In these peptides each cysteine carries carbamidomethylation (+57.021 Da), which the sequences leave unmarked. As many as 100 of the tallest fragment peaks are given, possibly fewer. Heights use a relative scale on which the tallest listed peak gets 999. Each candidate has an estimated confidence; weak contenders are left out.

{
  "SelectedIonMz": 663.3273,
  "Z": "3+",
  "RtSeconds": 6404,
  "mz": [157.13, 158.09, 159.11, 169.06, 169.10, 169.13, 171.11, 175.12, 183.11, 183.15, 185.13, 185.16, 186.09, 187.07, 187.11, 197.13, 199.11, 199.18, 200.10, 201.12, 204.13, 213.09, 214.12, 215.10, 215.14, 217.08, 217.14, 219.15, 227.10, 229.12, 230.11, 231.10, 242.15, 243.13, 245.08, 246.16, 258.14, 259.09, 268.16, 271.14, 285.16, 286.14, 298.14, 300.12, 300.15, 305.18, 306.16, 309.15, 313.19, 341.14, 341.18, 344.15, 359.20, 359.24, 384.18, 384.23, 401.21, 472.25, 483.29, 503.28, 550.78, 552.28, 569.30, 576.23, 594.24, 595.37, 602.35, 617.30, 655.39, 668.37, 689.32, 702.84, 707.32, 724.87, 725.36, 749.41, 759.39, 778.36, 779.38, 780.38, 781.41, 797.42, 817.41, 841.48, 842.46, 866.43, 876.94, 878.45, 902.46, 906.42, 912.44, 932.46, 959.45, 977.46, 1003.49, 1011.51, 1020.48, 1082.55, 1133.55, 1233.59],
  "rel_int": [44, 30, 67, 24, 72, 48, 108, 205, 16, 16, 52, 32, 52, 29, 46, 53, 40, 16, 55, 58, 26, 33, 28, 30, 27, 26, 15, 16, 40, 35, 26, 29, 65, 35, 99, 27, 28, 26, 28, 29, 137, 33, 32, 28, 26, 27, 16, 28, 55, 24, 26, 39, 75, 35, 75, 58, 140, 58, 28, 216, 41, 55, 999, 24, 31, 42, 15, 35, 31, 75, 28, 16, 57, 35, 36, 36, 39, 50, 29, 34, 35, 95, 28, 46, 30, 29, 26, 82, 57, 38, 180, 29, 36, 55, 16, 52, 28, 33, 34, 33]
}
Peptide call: FSTEEIAQAVDEVPAPER (confidence 99%)
Bonds covered: 12 of 17
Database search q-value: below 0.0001
Source protein: Histidinol dehydrogenase (hisD, Q5LL27)
Location: 68-85
Protein's organism: Ruegeria pomeroyi
Observed mass: 1986.960 Da
Order taken from the database: F1-E5, P16-E17
Peak labels:
int(IA-CO)	157.13
y(1)-NH3	158.09
int(PA)	169.10
int(VP-CO)	169.13
int(AV)	171.11
y(1)	175.12
int(IA)	185.13
int(VD-CO)	187.11
int(VP)	197.13
int(PE-CO)	199.11
int(AQ)	200.10
int(EV-CO)	201.12
int(TE-H2O)	213.09
int(VD)	215.10
int(EI-CO)	215.14
int(DE-CO)	217.08
int(PE)	227.10
int(EV)	229.12
int(TE)	231.10
int(EI)	243.13
int(DE)	245.08
int(EE)	259.09
int(VPA)	268.16
int(AQA)	271.14
y(5) 2+	285.16
int(AVD)	286.14
int(APE)	298.14
int(IAQ)	313.19
int(VDE)	344.15
y(3)	401.21
y(4)	472.25
y(5)-NH3	552.28
y(5)	569.30
b(5)-H2O	576.23
b(5)	594.24
y(6)	668.37
b(6)-H2O	689.32
b(6)	707.32
b(7)	778.36
y(7)-NH3	780.38
y(7)	797.42
b(8)	906.42
y(8)	912.44
b(9)-H2O	959.45
b(9)	977.46
y(9)	1011.51
y(10)	1082.55

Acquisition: Species in the dataset: Alteromonas macleodii and Ruegeria pomeroyi DSS-3. The sample: strain: DSS-3; material: cells; medium: acetate. Digestion was done with trypsin. The mass spectrometer was Orbitrap Fusion.